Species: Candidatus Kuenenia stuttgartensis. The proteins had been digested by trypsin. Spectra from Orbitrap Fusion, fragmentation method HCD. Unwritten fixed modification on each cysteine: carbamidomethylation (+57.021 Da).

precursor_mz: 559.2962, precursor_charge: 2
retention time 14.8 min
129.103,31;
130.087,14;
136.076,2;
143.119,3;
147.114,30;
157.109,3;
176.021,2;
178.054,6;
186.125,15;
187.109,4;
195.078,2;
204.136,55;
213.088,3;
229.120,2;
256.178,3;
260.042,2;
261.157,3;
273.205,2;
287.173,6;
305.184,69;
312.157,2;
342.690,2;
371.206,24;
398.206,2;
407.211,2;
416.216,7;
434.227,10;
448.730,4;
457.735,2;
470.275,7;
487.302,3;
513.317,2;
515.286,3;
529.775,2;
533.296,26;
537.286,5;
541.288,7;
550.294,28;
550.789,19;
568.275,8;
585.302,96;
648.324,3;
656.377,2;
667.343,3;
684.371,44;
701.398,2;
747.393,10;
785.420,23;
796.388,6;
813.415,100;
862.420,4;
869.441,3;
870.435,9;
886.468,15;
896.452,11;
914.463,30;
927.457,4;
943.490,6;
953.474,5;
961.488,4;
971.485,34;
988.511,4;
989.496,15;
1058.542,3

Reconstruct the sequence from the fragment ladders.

With a charge of 2+, the precursor at m/z 559.2962 amounts to 1116.578 Da as a neutral molecule.

y series, reading in from the C-terminus, initial value water plus a proton (19.018):
y1 147.114: +128.096 = K
y2 204.136: +57.022 = G
y3 305.184: +101.048 = T
y4 434.227: +129.043 = E
y5 533.296: +99.069 = V
y6 648.324: +115.028 = D
y7 747.393: +99.069 = V
y8 862.420: +115.027 = D
y9 961.488: +99.068 = V
The last y ion falls 156.10 short of MH+, which corresponds to R

The b series is read from the N-terminus and starts from a proton (1.007):
b2 256.178: +255.171 = possibly R + V
b3 371.206: +115.028 = D
b4 470.275: +99.069 = V
b5 585.302: +115.027 = D
b6 684.371: +99.069 = V
b7 813.415: +129.044 = E
b8 914.463: +101.048 = T
b9 971.485: +57.022 = G
Remainder from the last b ion to MH+ minus water: 128.09 = K

It matches RVDVDVETGK, which is 1116.578 Da by calculation.

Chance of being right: 0.99
Ion assignments: 129.103 y1-H2O, 130.087 y1-NH3, 147.114 y1, 186.125 y2-H2O, 187.109 y2-NH3, 204.136 y2, 229.120 VE internal, 256.178 b2, 287.173 y3-H2O, 305.184 y3, 342.690 b6 2+, 371.206 b3, 398.206 b7-H2O 2+, 407.211 b7 2+, 416.216 y4-H2O, 434.227 y4, 448.730 b8-H2O 2+, 457.735 b8 2+, 470.275 b4, 515.286 y5-H2O, 533.296 y5, 550.294 parent-H2O 2+, 550.789 parent-NH3 2+, 568.275 b5-NH3, 585.302 b5, 648.324 y6, 656.377 a6, 667.343 b6-NH3, 684.371 b6, 747.393 y7, 785.420 a7, 796.388 b7-NH3, 813.415 b7, 862.420 y8, 886.468 a8, 896.452 b8-H2O, 914.463 b8, 943.490 a9, 953.474 b9-H2O, 961.488 y9, 971.485 b9